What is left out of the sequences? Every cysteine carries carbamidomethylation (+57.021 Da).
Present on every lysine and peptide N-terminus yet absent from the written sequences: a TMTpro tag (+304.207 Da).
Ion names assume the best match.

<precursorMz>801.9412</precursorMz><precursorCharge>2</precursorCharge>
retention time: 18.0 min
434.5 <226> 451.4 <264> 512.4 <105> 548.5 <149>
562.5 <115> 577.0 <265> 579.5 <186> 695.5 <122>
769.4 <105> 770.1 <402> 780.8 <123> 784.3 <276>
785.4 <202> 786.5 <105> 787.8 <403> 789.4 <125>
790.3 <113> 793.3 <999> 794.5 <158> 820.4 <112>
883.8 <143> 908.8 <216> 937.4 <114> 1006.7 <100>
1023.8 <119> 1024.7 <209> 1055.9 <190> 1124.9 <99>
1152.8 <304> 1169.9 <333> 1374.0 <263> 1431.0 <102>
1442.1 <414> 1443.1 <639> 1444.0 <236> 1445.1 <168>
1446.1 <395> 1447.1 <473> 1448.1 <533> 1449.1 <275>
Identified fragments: 793.3 p-H2O²⁺; 1169.9 y(7); 1152.8 b(7); 451.4 y(1); 434.5 b(1); 908.8 y(5); 1024.7 b(6); 1055.9 y(6); 579.5 y(2); 548.5 b(2); 695.5 b(3); 562.5 y(2)-NH3; 1006.7 b(6)-H2O
Top hit: ENFNSQQK, probability 99%
PTMs: only the fixed ones
Share of listed intensity explained: 35%
From protein: Endoribonuclease Dicer (DICER1, Q9UPY3)
Species: Homo sapiens
Observed mass: 1601.868 Da
Order taken from the database: N4-Q6

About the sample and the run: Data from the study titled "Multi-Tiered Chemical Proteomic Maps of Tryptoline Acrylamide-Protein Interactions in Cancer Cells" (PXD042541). Sample source (organism): Homo sapiens. Proteins were subjected to digestion with trypsin. Fragment ions were generated by CID. Fragments were measured at unit resolution, so match them within 0.5 m/z.